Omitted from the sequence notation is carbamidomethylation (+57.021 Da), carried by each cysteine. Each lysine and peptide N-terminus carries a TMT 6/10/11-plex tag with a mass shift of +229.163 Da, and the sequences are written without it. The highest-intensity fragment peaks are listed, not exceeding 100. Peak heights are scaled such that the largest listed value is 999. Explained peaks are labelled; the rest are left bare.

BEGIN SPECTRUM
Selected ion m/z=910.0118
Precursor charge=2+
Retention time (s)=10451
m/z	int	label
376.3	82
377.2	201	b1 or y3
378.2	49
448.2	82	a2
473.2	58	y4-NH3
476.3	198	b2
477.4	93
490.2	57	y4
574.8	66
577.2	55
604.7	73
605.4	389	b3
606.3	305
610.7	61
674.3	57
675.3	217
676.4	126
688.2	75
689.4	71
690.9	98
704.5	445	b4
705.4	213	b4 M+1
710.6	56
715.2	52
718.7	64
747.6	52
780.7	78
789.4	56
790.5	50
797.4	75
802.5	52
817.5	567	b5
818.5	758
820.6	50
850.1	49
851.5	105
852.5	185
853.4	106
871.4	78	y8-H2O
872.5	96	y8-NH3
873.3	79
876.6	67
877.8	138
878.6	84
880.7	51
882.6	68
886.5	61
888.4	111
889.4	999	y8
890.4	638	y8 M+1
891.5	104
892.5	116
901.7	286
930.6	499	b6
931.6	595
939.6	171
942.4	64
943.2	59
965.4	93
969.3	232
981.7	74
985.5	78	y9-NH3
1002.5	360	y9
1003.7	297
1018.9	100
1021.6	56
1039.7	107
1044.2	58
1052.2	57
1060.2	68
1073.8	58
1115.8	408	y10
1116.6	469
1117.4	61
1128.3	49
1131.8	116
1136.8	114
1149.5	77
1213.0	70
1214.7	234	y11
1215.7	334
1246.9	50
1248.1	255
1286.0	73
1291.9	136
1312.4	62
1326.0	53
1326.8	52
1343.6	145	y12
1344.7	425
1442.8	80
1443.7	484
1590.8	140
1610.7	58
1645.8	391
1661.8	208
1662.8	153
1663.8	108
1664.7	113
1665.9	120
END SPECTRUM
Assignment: FVEVLLPNSTLSDR [98%]
Molecular formula: C79[13C]4H136N19[15N]O25
Matched intensity: 35%
Bonds covered: 6 of 13
Organism: Homo sapiens
Measured neutral mass: 1818.009 Da
Order taken from the database: F1-V2, P7-T10, L11-R14

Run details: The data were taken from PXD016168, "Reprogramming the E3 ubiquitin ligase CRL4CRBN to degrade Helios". Organism of origin: Homo sapiens. The sample: run type: fraction series; strain: Jurkat; material: cells; health: T-cell acute lymphoblastic leukemia cell line; time: 4 hours; tmt channels: vehicle (DMSO) x3, ALV1 1 µM, ALV2 1 µM; fraction: 6. Proteolysis was carried out with trypsin. The peptide ions were fragmented by CID; the mass spectrometer was Orbitrap Fusion Lumos. MS2 resolution: low (0.5 m/z tolerance).